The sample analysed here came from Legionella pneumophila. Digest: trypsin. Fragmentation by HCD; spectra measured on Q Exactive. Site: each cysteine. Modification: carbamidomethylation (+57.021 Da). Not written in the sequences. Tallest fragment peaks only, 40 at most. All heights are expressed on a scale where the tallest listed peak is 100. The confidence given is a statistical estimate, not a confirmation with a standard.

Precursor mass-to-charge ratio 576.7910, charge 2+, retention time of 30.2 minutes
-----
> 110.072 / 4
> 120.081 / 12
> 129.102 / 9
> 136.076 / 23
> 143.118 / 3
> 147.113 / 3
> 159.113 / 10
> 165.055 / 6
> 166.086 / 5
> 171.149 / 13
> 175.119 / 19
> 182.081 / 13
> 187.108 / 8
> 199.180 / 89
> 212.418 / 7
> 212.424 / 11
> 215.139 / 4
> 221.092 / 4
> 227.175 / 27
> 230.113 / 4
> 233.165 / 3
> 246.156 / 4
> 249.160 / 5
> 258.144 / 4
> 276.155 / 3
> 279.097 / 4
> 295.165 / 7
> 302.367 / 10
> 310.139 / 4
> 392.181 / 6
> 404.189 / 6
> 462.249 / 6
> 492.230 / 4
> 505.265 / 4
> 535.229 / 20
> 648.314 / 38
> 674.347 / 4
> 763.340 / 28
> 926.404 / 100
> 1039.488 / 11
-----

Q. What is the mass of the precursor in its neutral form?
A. Neutral mass: 1151.567 Da; formula: (m/z − 1.00728) × 2.

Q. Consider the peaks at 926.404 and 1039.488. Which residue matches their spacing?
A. The gap amounts to 113.084; the matching residue is leucine or isoleucine (L/I) at residue mass 113.084.

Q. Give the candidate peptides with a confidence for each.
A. IIYDIMNDR
Confidence: confident
Also possible: nothing close

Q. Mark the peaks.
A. 175.119 is y1+; 404.189 is y3+; 535.229 is y4+; 648.314 is y5+; 763.340 is y6+; 926.404 is y7+; 1039.488 is y8+; 227.175 is b2+; 505.265 is b4+; 199.180 is a2+; 279.097 is YD internal; 392.181 is IYD internal; 136.076 is immonium Y

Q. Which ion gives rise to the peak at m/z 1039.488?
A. The signal at m/z 1039.488 corresponds to y8+, namely the last 8 residues (IYDIMNDR), charge 1+.

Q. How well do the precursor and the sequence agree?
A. The computed m/z is 576.7895; the error is therefore +2.6 ppm.

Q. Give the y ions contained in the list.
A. y1, y3, y4, y5, y6, y7 and y8.

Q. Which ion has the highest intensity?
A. The ion at m/z 926.404 is y7+, corresponding to the last 7 residues (YDIMNDR), charge 1+.